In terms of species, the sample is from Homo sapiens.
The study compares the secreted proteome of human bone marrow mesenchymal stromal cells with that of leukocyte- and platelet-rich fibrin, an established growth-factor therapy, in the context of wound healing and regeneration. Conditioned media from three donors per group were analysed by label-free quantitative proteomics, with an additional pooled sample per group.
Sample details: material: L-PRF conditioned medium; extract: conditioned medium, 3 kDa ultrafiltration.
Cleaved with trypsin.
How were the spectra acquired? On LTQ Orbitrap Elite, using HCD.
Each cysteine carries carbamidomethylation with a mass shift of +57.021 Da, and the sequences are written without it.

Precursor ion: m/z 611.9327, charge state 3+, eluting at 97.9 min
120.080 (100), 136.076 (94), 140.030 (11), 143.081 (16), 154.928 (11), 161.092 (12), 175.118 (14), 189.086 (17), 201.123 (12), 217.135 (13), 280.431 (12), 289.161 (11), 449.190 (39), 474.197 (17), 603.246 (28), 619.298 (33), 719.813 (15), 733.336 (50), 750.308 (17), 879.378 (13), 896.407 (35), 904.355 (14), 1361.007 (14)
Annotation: 120.080 -> immonium F, 136.076 -> immonium Y, 161.092 -> a2+, 175.118 -> y1+, 189.086 -> b2+, 289.161 -> y2+, 449.190 -> y3+, 474.197 -> int(PFDN), 619.298 -> y5+, 733.336 -> y6+, 750.308 -> int(PFDNEF), 879.378 -> y7-NH3+, 896.407 -> y7+
Best candidate: STPFDNEFYNGLCNR
Conf.: 0.99
PTMs: only the fixed ones
Molecular formula: C79H112N22O27S
Bonds covered: 7 of 14
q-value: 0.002
Source protein: Complement component C9 (C9, P02748)
Organism: Homo sapiens
Residues whose order the peaks leave open: S1-T2, P3-F8, G11-L12